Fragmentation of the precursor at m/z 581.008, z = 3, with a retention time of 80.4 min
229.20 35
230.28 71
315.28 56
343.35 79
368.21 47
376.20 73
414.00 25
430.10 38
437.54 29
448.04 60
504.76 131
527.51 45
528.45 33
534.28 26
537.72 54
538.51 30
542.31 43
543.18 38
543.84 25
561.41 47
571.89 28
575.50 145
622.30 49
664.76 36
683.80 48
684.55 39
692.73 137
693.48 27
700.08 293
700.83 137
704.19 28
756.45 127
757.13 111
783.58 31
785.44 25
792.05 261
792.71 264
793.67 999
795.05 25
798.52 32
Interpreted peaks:
437.54 y(5)^2+
700.08 y(10)^2+
343.35 b(1)
315.28 a(1)
575.50 precursor-18^3+
Proposed sequence: (+229.16)-IALMPLFQAEK(+229.16) plus a sodium ion in place of a proton (+21.982 Da), site not determined
Confidence in the match: 65%
Observed mass: 1740.002 Da

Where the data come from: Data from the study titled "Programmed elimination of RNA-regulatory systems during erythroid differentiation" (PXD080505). The study's record names Homo sapiens and Mus musculus. The study asks how the CTLH (GID) ubiquitin ligase complex, directed by YPEL5, eliminates RNA-regulatory proteins during late erythropoiesis. These runs are the 12 basic reversed-phase fractions of one TMT-multiplexed proteomics experiment on sorted blood reticulocytes, apparently comparing mice deficient in UBE2H or MAEA (CTLH pathway components) with controls. Protease used: trypsin. Fragmentation was done with CID. Expect fragment mass errors of up to 0.5 m/z.